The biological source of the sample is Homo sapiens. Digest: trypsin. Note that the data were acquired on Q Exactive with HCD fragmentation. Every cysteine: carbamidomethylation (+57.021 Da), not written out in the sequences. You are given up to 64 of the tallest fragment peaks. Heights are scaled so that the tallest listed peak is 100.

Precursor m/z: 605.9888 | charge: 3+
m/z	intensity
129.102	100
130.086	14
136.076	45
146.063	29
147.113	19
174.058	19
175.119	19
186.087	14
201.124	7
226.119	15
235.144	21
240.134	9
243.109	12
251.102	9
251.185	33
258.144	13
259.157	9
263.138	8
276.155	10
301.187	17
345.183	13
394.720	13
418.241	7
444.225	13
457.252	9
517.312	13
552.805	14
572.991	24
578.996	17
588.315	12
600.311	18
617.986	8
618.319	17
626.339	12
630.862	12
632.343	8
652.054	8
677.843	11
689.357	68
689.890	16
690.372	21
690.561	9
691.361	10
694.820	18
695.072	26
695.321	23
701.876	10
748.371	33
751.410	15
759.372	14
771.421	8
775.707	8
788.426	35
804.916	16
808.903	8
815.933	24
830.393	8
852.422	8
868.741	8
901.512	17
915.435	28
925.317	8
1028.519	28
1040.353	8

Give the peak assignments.
y6: 689.357
y7: 788.426
b9: 1028.519
b8: 915.435
y14^2+: 815.933
y1: 175.119
precursor-17^3+: 600.311
y8: 901.512
y13^2+: 751.410
b2: 186.087
y7^2+: 394.720
y4: 517.312
y6^2+: 345.183
y12^2+: 701.876
y4^2+: 259.157
y5: 632.343
y3: 418.241

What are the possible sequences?
ANEVDRMVLVGDVKDR
Probability: 0.90
Not ruled out: none in contention

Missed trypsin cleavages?
The peptide has 2, after R6 and K14.

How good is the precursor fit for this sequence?
That is an error of +7.5 ppm, since the calculated m/z is 605.9842.

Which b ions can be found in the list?
b2, b8 and b9.